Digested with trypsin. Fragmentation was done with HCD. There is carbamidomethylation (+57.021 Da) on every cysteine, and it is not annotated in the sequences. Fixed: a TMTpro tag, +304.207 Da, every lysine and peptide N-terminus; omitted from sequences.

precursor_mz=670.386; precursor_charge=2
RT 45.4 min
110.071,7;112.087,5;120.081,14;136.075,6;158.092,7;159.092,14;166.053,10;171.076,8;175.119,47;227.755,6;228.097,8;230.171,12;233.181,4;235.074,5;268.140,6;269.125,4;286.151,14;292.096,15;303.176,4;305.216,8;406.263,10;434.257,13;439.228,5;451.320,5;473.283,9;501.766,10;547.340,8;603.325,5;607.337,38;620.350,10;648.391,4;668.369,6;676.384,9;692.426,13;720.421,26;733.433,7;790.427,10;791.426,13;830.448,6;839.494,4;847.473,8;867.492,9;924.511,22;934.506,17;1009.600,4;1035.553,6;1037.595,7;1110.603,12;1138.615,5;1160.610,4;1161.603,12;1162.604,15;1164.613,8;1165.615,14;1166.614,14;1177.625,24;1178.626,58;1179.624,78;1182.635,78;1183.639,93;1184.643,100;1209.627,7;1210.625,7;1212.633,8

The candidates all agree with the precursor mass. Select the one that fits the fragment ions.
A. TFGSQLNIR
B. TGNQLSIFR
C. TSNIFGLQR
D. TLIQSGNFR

TSNIFGLQR (C).

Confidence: 99%
Fragment assignments:
- 112.09: immonium R-NH3
- 120.08: immonium F
- 158.09: y1-NH3
- 175.12: y1
- 286.15: y2-NH3
- 303.18: y2
- 305.22: tag ion
- 406.26: b1
- 473.28: y4
- 603.33: y5-NH3
- 607.34: b3
- 620.35: y5
- 692.43: a4
- 720.42: b4
- 733.43: y6
- 830.45: y7-NH3
- 839.49: a5
- 847.47: y7
- 867.49: b5
- 924.51: b6
- 934.51: y8
- 1009.60: a7
- 1037.60: b7